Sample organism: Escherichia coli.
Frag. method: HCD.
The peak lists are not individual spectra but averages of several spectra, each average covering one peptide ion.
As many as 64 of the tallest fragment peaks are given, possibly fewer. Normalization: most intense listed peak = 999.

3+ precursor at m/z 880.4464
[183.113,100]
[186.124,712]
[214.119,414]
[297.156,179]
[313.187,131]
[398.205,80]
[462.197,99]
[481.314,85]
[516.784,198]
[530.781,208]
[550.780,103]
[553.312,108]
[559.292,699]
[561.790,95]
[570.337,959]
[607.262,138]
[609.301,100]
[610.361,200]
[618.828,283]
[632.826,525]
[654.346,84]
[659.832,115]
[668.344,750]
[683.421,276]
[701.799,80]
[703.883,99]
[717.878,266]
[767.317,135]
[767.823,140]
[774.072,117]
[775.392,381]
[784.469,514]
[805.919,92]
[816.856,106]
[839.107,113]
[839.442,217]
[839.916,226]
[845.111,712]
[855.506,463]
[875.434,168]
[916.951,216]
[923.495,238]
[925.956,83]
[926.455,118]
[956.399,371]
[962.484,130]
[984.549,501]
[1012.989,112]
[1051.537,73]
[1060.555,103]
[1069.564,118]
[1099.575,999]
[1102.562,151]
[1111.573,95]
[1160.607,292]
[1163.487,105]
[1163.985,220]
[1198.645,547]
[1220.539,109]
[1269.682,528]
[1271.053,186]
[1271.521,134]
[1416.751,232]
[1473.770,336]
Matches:
1. NVVM[Oxidation]IT[Acetyl]AQNHGFAVDEATLPANLR: 0.99
Mods: oxidation on M4 and acetylation on T6; Theoretical neutral mass: 2638.3173 Da; Explained intensity: 43%; Backbone bonds with an ion: 14 of 23; Order not fixed by the main ion series: N1-V2, M4-T6, A7-N9, P20-R24
Ions assigned:
a2	186.124
b2	214.119
b3	313.187
y5-NH3	553.312
y5	570.337
y6	683.421
y7	784.469
y15^2	805.919
y8	855.506
y18^2	962.484
y9	984.549
y10	1099.575
b10-CH4SO	1102.562
y11	1198.645
y12	1269.682
y13	1416.751
y14	1473.770